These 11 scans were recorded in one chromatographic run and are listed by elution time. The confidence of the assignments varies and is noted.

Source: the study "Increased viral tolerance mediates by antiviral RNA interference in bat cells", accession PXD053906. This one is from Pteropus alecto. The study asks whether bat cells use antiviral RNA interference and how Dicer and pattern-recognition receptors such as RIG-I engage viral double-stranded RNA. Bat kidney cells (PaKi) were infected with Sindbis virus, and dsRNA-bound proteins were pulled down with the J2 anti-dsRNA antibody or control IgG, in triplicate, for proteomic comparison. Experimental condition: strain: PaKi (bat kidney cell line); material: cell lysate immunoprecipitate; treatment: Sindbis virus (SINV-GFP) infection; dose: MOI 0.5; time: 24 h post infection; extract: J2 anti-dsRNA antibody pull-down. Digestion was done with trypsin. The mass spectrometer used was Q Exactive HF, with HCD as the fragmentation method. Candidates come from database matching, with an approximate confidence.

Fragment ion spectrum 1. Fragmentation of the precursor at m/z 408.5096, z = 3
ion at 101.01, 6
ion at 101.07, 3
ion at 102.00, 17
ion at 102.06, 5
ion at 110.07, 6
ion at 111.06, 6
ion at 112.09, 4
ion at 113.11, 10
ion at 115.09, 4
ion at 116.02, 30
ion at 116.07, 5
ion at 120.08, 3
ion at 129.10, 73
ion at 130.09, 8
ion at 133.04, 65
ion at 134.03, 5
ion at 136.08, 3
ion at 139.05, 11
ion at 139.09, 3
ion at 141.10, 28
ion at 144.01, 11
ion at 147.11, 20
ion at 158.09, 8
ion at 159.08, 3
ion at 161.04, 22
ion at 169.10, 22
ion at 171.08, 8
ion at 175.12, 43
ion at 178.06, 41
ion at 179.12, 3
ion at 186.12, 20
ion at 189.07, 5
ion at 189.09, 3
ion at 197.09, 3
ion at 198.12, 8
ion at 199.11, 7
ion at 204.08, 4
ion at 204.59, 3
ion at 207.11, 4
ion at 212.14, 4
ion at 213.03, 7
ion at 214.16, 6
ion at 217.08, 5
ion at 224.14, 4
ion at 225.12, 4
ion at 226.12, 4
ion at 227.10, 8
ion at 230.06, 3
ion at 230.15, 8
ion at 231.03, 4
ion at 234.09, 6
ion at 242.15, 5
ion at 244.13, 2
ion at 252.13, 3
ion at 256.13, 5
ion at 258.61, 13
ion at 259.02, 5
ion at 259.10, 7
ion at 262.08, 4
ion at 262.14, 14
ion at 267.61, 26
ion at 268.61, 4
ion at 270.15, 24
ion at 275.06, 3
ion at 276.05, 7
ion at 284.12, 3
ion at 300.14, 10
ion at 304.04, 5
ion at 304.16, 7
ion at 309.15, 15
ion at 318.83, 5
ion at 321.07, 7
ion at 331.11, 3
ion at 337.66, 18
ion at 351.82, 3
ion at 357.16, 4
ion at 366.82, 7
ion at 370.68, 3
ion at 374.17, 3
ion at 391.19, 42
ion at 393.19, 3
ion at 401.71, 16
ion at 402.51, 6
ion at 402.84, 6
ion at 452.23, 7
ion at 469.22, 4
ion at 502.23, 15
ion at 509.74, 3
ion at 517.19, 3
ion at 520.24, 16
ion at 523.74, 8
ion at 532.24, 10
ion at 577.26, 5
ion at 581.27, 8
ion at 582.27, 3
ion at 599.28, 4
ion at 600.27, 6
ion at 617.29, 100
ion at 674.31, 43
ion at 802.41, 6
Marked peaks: 175.12 is y1 +R, 304.16 is y2 +E, 391.19 is y3 +S, 520.24 is y4 +E, 617.29 is y5 +P, 309.15 is y5 2+, 802.41 is y6 +K(cam), 401.71 is y6 2+, 452.23 is y7 2+ +T, 532.24 is y8 2+ +C(cam), 321.07 is b2 +C(cam)C(cam), 158.09 is y1-NH3, 502.23 is y4-H2O, 599.28 is y5-H2O, 600.27 is y5-NH3, 300.14 is y5-H2O 2+, 393.19 is y6-NH3 2+, 523.74 is y8-NH3 2+, 133.04 is a1, 402.51 is precursor-H2O 3+, 402.84 is precursor-NH3 3+, 102.06 is imm E, 112.09 is imm R-NH3
Possible sequences: {"C(cam)C(cam)TK(cam)PESER": "75%"}

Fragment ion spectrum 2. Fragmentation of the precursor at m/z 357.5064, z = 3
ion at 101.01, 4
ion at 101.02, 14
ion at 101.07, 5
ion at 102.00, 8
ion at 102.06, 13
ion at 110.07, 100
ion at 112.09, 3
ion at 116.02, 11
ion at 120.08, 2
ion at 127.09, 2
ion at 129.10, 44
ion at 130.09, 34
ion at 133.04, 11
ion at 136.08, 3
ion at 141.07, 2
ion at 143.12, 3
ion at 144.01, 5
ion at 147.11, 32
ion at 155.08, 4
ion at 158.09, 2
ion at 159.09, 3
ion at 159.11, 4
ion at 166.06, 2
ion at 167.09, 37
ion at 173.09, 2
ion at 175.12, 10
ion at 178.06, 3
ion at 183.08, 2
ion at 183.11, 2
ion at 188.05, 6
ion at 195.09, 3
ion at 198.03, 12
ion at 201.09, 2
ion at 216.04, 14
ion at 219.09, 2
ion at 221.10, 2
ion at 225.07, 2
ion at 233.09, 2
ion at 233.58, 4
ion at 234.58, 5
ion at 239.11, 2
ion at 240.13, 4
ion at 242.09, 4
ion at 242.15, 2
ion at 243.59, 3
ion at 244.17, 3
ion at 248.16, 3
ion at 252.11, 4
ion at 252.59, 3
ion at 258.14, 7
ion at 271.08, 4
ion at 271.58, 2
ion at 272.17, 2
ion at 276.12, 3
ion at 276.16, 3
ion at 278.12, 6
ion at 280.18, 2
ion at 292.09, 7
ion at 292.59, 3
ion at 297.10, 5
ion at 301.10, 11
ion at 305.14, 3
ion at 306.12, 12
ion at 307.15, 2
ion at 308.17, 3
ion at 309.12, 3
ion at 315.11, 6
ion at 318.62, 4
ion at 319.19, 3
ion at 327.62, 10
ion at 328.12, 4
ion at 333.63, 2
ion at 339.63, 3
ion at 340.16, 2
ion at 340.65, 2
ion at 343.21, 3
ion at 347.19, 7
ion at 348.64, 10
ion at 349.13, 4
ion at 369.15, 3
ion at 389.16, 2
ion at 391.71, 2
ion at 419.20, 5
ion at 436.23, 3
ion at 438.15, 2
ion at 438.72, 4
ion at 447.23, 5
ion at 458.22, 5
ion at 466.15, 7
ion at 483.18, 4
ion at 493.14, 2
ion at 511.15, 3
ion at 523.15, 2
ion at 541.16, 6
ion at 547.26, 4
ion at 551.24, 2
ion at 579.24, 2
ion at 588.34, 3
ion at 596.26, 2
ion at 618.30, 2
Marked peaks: 147.11 is y1 +K, 276.16 is y2 +E, 347.19 is y3 +A, 588.34 is y5 +LQ, 391.71 is y6 2+ +H(cam), 483.18 is b3 +C(cam)QH(cam), 242.09 is b3 2+, 596.26 is b4 +L, 129.10 is y1-H2O, 130.09 is y1-NH3, 258.14 is y2-H2O, 458.22 is y4-NH3, 447.23 is y7-NH3 2+, 271.08 is b2-H2O, 466.15 is b3-NH3, 233.09 is b3-H2O 2+, 233.58 is b3-NH3 2+, 579.24 is b4-NH3, 133.04 is a1, 436.23 is int QH(cam)L, 101.07 is imm Q, 102.06 is imm E, 110.07 is imm H
Possible sequences: {"C(cam)QH(cam)LQAEK": "85%"}
Chemical formula: C43H71N15O15S
Bond coverage: 6 of 7
Residues the ladder does not order: C1-Q2

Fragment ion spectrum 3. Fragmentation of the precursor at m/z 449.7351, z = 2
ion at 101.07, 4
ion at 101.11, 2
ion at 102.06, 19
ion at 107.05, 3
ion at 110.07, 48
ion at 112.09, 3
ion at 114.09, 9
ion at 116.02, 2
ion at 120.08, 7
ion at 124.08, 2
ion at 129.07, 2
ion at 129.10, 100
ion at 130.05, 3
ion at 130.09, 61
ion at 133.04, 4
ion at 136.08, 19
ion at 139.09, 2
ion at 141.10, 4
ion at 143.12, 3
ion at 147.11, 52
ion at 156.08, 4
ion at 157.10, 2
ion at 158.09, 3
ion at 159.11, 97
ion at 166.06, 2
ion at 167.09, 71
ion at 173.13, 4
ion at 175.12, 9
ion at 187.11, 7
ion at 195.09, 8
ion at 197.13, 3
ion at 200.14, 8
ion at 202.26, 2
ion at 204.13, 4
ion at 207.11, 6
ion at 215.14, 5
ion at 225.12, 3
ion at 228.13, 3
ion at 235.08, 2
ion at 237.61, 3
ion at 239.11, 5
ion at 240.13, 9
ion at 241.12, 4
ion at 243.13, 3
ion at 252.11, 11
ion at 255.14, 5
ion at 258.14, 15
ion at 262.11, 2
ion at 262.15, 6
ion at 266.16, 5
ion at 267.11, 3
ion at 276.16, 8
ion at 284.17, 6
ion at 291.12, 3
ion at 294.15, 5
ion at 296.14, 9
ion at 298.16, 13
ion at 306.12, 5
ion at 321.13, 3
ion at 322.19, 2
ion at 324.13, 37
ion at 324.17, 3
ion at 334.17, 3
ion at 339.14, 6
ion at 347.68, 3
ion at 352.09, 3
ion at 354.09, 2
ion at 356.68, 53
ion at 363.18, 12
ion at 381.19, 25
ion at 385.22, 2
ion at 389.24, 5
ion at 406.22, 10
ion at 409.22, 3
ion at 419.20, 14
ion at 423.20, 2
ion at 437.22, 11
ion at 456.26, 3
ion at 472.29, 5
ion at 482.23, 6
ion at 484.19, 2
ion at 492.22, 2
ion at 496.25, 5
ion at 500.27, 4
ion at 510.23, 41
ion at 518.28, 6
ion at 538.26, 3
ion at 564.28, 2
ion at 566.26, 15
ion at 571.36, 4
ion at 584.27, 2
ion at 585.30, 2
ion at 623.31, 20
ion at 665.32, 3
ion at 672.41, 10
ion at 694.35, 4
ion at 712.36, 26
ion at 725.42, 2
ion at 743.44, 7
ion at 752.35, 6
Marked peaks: 147.11 is y1 +K, 276.16 is y2 +E, 389.24 is y3 +L, 518.28 is y4 +E, 712.36 is y5 +H(cam), 356.68 is y5 2+, 406.22 is y6 2+ +V, 187.11 is b2 +SV, 381.19 is b3 +H(cam), 510.23 is b4 +E, 623.31 is b5 +L, 752.35 is b6 +E, 129.10 is y1-H2O, 130.09 is y1-NH3, 258.14 is y2-H2O, 500.27 is y4-H2O, 694.35 is y5-H2O, 347.68 is y5-H2O 2+, 363.18 is b3-H2O, 492.22 is b4-H2O, 159.11 is a2, 482.23 is a4, 215.14 is int EL-CO, 225.12 is int EL-H2O, 243.13 is int EL, 266.16 is int VH(cam)-CO, 294.15 is int VH(cam), 296.14 is int H(cam)E-CO, 306.12 is int H(cam)E-H2O, 324.13 is int H(cam)E, 419.20 is int H(cam)EL-H2O, 423.20 is int VH(cam)E, 437.22 is int H(cam)EL, 566.26 is int H(cam)ELE, 101.11 is imm K, 102.06 is imm E, 110.07 is imm H
Possible sequences: {"SVH(cam)ELEK": "75%"}

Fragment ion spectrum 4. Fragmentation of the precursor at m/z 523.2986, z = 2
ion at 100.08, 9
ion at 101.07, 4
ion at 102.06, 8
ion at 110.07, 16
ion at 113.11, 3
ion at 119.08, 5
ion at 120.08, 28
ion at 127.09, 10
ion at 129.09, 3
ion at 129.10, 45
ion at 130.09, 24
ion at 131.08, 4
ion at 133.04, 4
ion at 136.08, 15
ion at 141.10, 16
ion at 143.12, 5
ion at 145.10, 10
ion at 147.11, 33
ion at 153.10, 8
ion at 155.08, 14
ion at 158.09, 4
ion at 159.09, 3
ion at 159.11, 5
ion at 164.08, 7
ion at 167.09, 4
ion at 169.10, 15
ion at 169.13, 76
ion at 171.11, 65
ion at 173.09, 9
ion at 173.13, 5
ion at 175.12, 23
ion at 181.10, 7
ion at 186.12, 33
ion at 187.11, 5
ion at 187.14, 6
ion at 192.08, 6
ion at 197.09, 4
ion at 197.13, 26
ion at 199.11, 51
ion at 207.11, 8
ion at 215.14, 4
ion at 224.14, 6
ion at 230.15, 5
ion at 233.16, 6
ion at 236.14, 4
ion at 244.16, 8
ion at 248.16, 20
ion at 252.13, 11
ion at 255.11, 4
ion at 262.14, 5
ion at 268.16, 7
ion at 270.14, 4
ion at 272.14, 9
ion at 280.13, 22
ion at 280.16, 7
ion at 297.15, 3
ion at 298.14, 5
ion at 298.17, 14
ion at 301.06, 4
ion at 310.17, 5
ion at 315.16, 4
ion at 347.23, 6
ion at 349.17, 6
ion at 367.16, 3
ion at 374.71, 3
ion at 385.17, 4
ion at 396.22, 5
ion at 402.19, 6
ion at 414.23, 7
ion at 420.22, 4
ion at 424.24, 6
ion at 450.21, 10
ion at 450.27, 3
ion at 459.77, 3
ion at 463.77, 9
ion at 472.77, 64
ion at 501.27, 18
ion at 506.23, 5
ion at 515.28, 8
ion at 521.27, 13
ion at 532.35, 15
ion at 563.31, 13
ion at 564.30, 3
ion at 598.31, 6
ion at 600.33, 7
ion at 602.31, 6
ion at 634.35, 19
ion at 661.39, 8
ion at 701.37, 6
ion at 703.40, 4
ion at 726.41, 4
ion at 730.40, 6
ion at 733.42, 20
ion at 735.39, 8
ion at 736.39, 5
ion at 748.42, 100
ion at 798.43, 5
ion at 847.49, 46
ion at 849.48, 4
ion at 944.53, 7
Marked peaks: 147.11 is y1 +K, 248.16 is y2 +T, 347.23 is y3 +V, 532.35 is y4 +K(cam), 661.39 is y5 +E, 748.42 is y6 +S, 374.71 is y6 2+, 847.49 is y7 +V, 424.24 is y7 2+, 944.53 is y8 +P, 472.77 is y8 2+, 199.11 is b2 +TP, 298.17 is b3 +V, 798.43 is b7, 129.10 is y1-H2O, 130.09 is y1-NH3, 230.15 is y2-H2O, 730.40 is y6-H2O, 463.77 is y8-H2O 2+, 181.10 is b2-H2O, 280.16 is b3-H2O, 171.11 is a2, 501.27 is int VSEK(cam), 515.28 is int EK(cam)VT, 102.06 is imm E
Possible sequences: {"TPVSEK(cam)VTK": "70%"}

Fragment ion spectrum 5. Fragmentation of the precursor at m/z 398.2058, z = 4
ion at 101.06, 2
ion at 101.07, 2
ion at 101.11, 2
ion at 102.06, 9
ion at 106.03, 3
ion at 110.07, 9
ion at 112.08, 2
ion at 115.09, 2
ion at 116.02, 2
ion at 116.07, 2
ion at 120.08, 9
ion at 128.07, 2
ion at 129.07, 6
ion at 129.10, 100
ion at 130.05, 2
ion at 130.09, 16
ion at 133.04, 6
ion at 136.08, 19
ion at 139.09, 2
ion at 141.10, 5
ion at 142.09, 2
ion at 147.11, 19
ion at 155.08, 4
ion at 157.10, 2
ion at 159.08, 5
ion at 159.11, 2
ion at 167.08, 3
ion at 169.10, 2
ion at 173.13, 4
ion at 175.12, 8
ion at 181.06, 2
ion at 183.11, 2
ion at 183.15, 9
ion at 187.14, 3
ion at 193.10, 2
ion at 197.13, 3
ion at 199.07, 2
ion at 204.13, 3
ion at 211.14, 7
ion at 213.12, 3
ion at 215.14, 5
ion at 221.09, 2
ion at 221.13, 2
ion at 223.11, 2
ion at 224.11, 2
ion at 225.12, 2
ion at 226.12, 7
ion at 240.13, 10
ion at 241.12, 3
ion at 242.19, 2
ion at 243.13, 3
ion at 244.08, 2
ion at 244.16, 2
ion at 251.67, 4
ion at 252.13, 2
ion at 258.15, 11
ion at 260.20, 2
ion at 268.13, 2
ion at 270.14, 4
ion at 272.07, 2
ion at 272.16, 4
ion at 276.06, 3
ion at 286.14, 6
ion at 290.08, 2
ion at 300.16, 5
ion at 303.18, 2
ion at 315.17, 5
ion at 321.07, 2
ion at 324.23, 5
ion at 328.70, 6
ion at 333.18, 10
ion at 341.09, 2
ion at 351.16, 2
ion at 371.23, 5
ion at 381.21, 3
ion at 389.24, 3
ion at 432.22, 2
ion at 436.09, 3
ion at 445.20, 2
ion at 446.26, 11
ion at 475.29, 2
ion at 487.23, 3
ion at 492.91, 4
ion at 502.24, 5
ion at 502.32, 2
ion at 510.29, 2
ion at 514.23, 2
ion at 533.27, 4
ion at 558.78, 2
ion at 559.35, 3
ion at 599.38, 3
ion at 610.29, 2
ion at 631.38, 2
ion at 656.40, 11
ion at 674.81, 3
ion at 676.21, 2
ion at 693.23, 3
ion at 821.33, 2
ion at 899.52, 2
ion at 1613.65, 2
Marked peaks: 147.11 is y1 +K, 333.18 is y2 +E(cam), 446.26 is y3 +L, 559.35 is y4 +L, 656.40 is y5 +P, 328.70 is y5 2+, 899.52 is y7 +DK, 610.29 is y9 2+ +C(cam)C(cam), 674.81 is y10 2+ +E, 492.91 is y11 3+ +K, 242.19 is b2 +LK, 371.23 is b3 +E, 129.10 is y1-H2O, 130.09 is y1-NH3, 315.17 is y2-H2O, 324.23 is int PLL, 436.09 is int C(cam)C(cam)D, 510.29 is int PLLE(cam), 101.11 is imm K, 102.06 is imm E, 133.04 is imm C(cam)
Possible sequences: {"LKEC(cam)C(cam)DKPLLE(cam)K": "75%"}

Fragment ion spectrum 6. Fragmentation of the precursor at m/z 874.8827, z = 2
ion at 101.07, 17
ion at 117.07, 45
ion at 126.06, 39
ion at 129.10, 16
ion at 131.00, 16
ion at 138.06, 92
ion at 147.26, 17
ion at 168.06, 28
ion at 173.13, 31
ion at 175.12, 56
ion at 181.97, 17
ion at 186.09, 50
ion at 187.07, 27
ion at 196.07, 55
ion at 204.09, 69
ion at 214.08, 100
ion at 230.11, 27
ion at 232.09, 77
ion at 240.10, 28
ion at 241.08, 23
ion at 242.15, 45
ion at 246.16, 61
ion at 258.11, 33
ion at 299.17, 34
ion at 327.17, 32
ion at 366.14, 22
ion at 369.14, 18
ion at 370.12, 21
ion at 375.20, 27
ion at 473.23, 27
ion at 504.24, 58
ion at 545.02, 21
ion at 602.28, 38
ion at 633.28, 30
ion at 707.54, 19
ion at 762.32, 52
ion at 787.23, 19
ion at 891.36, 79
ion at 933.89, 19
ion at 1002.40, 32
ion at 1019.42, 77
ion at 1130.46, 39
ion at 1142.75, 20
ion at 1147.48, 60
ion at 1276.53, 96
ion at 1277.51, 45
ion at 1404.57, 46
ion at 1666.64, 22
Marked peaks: 175.12 is y1 +R, 246.16 is y2 +A, 375.20 is y3 +E, 504.24 is y4 +E, 633.28 is y5 +E, 762.32 is y6 +E, 891.36 is y7 +E, 1019.42 is y8 +Q, 1147.48 is y9 +Q, 1276.53 is y10 +E, 1404.57 is y11 +Q, 232.09 is b2 +(cam)-SS, 473.23 is b4 +LQ, 602.28 is b5 +E, 1002.40 is y8-NH3, 1130.46 is y9-NH3, 214.08 is b2-H2O, 327.17 is b3-H2O, 117.07 is a1, 230.11 is int QE-CO, 240.10 is int QE-H2O, 242.15 is int LQ, 258.11 is int QE, 101.07 is imm Q
Possible sequences: {"(cam)-SSLQEQQEEEEEAR": "70%"}

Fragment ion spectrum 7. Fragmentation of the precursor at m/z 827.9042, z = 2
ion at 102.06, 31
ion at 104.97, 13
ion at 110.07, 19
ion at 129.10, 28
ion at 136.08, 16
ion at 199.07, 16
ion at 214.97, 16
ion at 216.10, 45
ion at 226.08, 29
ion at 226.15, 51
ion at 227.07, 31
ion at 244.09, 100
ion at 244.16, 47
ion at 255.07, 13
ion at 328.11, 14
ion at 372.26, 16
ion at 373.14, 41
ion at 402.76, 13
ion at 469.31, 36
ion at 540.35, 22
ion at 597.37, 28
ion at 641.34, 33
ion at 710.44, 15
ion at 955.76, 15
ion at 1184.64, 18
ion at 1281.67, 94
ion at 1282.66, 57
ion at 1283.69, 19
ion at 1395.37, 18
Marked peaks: 244.16 is y2 +PK, 372.26 is y3 +K, 469.31 is y4 +P, 540.35 is y5 +A, 597.37 is y6 +G, 710.44 is y7 +I, 1184.64 is y11, 1281.67 is y12 +P, 641.34 is y12 2+, 244.09 is b2 +NE, 373.14 is b3 +E, 129.10 is y1-H2O, 226.15 is y2-H2O, 226.08 is b2-H2O, 227.07 is b2-NH3, 216.10 is a2, 102.06 is imm E
Possible sequences: {"NEEPSEEEIGAPKPK picked at isotope +1": "99%"}
Chemical formula: C70H112N18O28
Bond coverage: 9 of 14
Residues the ladder does not order: N1-E2, S5-E8, P14-K15

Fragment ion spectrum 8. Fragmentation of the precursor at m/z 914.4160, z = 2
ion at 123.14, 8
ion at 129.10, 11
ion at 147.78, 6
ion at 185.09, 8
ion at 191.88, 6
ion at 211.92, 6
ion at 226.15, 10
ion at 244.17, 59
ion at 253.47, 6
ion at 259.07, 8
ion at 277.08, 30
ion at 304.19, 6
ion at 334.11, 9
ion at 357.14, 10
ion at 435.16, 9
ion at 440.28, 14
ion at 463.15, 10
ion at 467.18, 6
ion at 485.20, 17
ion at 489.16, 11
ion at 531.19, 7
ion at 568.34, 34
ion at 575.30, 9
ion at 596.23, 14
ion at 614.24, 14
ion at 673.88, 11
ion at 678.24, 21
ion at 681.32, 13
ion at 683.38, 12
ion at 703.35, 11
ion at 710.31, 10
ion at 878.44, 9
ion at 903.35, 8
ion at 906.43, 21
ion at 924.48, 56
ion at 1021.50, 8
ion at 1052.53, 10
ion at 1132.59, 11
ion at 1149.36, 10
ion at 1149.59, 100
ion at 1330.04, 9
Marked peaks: 244.17 is y2 +PK, 440.28 is y4 +PV, 568.34 is y6 +GA, 683.38 is y7 +N(deam), 924.48 is y10 +PSG, 1052.53 is y12 +GA, 1149.59 is y13 +P, 575.30 is y13 2+, 277.08 is b2 +M(ox)E, 334.11 is b3 +G, 463.15 is b4 +E, 678.24 is b7 +SGA, 903.35 is b10 +PGA, 129.10 is y1-H2O, 226.15 is y2-H2O, 259.07 is b2-H2O, 435.16 is a4, 185.09 is int PS, 357.14 is int PSGN(deam), 485.20 is int PSGN(deam)GA
Possible sequences: {"M(ox)EGESGAPGAPSGN(deam)GAPVPK picked at isotope +1": "85%"}
Chemical formula: C75H119N21O30S
Bond coverage: 10 of 19
Residues the ladder does not order: M1-E2, S5-A7, G9-A10, P11-G13, G15-A16, P17-V18, P19-K20

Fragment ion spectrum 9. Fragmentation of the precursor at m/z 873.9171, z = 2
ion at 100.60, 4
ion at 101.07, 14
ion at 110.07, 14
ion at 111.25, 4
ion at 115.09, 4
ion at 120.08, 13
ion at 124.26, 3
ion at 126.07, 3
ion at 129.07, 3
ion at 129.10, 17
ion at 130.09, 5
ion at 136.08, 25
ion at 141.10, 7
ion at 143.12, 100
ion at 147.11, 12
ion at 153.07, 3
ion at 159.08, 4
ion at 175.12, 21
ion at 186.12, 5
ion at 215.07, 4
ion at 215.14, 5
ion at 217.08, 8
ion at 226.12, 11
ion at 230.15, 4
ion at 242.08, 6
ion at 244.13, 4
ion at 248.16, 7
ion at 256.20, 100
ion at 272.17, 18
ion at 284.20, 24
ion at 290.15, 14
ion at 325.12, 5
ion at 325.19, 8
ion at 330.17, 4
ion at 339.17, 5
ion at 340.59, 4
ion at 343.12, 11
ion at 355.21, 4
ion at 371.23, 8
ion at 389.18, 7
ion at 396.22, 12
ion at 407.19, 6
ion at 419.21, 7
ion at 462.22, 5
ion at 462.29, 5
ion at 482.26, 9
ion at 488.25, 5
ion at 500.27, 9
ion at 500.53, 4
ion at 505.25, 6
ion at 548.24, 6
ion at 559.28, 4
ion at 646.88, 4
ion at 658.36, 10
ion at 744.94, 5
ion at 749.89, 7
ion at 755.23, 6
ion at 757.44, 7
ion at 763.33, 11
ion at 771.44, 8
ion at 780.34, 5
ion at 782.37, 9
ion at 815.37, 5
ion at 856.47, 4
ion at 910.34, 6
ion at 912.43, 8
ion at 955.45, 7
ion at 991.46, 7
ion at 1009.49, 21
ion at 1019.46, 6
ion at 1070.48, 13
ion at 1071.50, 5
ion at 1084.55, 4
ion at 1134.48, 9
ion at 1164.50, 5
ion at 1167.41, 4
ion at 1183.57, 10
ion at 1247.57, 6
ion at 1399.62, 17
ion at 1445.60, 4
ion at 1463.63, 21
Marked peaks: 175.12 is y1 +R, 272.17 is y2 +P, 419.21 is y3 +M(ox), 548.24 is y4 +E, 763.33 is y6 +NT, 1019.46 is y8 +QQ, 1134.48 is y9 +D, 1247.57 is y10 +L, 1463.63 is y12 +SE, 284.20 is b2 +(cam)-LL, 371.23 is b3 +S, 500.27 is b4 +E, 355.21 is y3-CH4SO, 955.45 is y8-CH4SO, 1070.48 is y9-CH4SO, 1183.57 is y10-CH4SO, 482.26 is b4-H2O, 143.12 is a1, 256.20 is a2, 217.08 is int SE, 330.17 is int LSE, 101.07 is imm Q
Possible sequences: {"(cam)-LLSELDQQNTEM(ox)PR": "70%"}

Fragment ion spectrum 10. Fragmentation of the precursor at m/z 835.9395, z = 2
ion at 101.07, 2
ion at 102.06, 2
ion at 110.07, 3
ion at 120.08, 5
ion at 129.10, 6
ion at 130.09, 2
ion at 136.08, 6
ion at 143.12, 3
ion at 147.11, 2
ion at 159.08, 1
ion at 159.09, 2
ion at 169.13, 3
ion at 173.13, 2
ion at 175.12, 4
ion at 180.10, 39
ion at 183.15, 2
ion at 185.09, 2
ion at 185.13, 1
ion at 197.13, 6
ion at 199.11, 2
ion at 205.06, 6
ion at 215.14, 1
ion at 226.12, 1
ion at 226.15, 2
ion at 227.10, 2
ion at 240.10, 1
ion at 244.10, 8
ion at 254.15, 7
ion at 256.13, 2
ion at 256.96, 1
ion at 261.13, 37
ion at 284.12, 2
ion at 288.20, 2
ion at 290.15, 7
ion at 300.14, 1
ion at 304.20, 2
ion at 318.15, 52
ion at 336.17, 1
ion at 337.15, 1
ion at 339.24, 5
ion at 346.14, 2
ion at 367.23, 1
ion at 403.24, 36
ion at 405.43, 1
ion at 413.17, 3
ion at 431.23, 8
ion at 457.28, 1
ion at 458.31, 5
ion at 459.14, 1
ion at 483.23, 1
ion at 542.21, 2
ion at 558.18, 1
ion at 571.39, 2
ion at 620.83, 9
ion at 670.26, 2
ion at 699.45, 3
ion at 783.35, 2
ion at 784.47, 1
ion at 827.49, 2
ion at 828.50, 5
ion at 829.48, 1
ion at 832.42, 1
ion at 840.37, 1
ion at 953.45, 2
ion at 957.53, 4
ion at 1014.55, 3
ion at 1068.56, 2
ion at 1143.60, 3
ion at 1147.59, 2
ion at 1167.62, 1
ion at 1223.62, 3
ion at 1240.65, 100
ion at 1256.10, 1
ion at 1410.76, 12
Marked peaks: 175.12 is y1 +R, 288.20 is y2 +L, 458.31 is y4 +GL, 571.39 is y5 +I, 699.45 is y6 +Q, 828.50 is y7 +E, 1014.55 is y8 +E(cam), 1143.60 is y9 +E, 1240.65 is y10 +P, 620.83 is y10 2+, 1410.76 is y12 +GI, 261.13 is b2 +IM(ox), 318.15 is b3 +G, 431.23 is b4 +I, 1223.62 is y10-NH3, 197.13 is b2-CH4SO, 254.15 is b3-CH4SO, 300.14 is b3-H2O, 367.23 is b4-CH4SO, 290.15 is a3, 403.24 is a4, 199.11 is int PE-CO, 205.06 is int M(ox)G, 227.10 is int PE, 413.17 is int PEE(cam), 670.26 is int PEE(cam)EQ, 783.35 is int PEE(cam)EQI, 101.07 is imm Q, 102.06 is imm E
Possible sequences: {"IM(ox)GIPEE(cam)EQIGLLR": "45%", "IM(ox)GIPE(cam)EEQIGLLR": "30%"}
The peaks do not settle the modification site.

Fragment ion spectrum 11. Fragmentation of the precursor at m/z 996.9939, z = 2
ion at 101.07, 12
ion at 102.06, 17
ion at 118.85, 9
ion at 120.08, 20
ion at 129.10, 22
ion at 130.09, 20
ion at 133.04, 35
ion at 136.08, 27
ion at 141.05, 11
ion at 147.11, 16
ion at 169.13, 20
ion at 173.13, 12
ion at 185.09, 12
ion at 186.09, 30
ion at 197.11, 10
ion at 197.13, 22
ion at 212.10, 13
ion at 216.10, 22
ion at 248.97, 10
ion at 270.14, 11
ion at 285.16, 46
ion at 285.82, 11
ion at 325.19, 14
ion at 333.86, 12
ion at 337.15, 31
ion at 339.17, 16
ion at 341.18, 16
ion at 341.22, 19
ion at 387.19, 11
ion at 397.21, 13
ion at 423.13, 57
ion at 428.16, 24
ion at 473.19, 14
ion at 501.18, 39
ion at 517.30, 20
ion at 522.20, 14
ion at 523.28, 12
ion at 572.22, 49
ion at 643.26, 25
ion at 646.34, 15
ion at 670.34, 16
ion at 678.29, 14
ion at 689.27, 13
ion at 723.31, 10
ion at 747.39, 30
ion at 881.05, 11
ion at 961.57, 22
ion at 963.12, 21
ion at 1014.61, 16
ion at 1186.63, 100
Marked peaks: 147.11 is y1 +K, 517.30 is y4 +IQE, 646.34 is y5 +E, 747.39 is y6 +T, 1186.63 is y11, 186.09 is b2 +QG, 285.16 is b3 +V, 129.10 is y1-H2O, 130.09 is y1-NH3, 428.16 is b4-NH3, 689.27 is b6-H2O, 101.07 is a1, 341.18 is int PTAA, 423.13 is int C(cam)FD, 522.20 is int VC(cam)FD, 102.06 is imm E, 120.08 is imm F, 133.04 is imm C(cam)
Possible sequences: {"QGVC(cam)FDVPTAAVTEIQEK picked at isotope +1": "90%"}
Chemical formula: C86H138N22O30S
Bond coverage: 7 of 17
Residues the ladder does not order: Q1-G2, C4-V7, P8-V12, I15-E17